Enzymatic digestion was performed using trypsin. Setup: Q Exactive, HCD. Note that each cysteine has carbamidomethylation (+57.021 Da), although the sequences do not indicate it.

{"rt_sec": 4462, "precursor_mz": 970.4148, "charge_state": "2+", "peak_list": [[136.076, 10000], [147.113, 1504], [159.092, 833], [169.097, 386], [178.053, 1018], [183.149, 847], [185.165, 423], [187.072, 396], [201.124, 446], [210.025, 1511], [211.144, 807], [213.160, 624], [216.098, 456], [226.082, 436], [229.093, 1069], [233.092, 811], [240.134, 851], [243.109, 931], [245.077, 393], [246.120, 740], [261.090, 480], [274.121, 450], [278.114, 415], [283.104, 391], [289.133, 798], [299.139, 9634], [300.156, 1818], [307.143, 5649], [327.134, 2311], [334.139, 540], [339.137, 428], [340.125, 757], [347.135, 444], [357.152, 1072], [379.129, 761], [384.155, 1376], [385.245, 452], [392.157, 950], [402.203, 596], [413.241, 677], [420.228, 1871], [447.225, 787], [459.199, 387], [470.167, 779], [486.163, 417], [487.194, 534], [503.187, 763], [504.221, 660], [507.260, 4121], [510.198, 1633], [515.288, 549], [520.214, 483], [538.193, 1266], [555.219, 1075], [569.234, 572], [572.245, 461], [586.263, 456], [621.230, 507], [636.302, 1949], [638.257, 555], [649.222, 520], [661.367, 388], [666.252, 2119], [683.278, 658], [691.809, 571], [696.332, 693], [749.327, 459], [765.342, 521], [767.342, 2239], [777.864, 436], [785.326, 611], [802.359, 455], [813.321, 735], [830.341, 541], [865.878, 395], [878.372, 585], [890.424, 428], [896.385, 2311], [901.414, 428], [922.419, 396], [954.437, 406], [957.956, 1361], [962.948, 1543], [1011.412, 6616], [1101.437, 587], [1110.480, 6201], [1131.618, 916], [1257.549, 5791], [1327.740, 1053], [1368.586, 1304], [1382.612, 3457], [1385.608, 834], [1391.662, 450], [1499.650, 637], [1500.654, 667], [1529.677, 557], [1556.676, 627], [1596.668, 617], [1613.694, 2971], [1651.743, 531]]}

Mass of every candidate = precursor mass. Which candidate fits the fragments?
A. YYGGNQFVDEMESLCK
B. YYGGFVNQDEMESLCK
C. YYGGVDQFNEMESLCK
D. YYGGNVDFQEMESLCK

Answer: A, YYGGNQFVDEMESLCK. b and y ions that find a matching peak: 19 for A, 13 for B, 12 for C and 15 for D.

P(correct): 0.99
Ion assignments: {"136.08": "immonium Y", "299.14": "a2+", "1011.41": "y8+", "1110.48": "y9+", "1257.55": "y10+", "307.14": "y2+", "507.26": "y4+", "1613.69": "y14+", "327.13": "b2+", "896.39": "y7+", "767.34": "y6+", "666.25": "b6-NH3+", "636.30": "y5+", "420.23": "y3+", "147.11": "y1+", "384.16": "b3+", "1368.59": "y11-NH3+", "538.19": "b5-NH3+", "555.22": "b5+", "357.15": "int. GGNQ", "229.09": "int. GGN", "392.16": "int. YGGN", "243.11": "int. NQ", "1385.61": "y11+", "289.13": "y2-H2O+", "813.32": "b7-NH3+", "1500.65": "y12+ iso1", "683.28": "b6+", "1499.65": "y12+", "1556.68": "y13+", "1596.67": "y14-NH3+", "878.37": "y7-H2O+", "830.34": "b7+", "261.09": "int. EM", "749.33": "y6-H2O+", "274.12": "int. LC", "201.12": "int. SL", "278.11": "int. YGG", "245.08": "int. DE"}